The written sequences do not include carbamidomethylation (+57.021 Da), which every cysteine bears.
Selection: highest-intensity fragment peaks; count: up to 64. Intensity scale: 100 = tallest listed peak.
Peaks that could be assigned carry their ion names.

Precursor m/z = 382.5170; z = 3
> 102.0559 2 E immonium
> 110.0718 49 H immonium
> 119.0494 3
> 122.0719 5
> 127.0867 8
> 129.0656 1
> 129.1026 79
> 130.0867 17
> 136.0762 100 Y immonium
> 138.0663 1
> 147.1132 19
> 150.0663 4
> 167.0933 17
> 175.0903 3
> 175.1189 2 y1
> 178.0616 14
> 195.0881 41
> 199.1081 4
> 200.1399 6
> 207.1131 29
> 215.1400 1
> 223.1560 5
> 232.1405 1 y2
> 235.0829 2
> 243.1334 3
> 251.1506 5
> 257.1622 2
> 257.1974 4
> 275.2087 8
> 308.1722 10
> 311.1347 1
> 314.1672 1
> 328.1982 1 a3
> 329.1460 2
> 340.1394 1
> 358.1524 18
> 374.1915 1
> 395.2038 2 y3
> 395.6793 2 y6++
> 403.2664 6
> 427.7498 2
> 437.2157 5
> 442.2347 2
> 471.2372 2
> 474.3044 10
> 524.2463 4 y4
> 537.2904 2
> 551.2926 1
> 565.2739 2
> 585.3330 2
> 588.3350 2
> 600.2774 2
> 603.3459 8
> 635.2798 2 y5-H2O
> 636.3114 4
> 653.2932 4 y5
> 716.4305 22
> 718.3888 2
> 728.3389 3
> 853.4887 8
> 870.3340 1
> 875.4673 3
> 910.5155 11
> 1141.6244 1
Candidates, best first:
  LQNHEEYGR 99%
PTMs: none | Calculated monoisotopic mass: 1144.5261 Da | Mass error: +2.6 ppm | Matched intensity: 29% | Cleavages seen: 6 of 8 | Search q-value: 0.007 | Source protein: Polysaccharide biosynthesis protein CapD-like domain-containing protein (HMPREF9195_01927, A0AA87NP98) | Position in protein: 446-454 | Precursor neutral mass: 1144.529 Da | Residues whose order the peaks leave open: L1-N3
Likely interfering peptide: AYGHLEAGAKK, 3+, precursor 382.21. Ions: 147.11 [y1], 275.21 [y2], 403.27 [y4], 474.30 [y5], 603.35 [y6], 716.43 [y7], 853.49 [y8], 910.52 [y9]

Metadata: Conditions of this sample: material: cell pellet. The proteins were cleaved with trypsin. The peptides were measured on Q Exactive.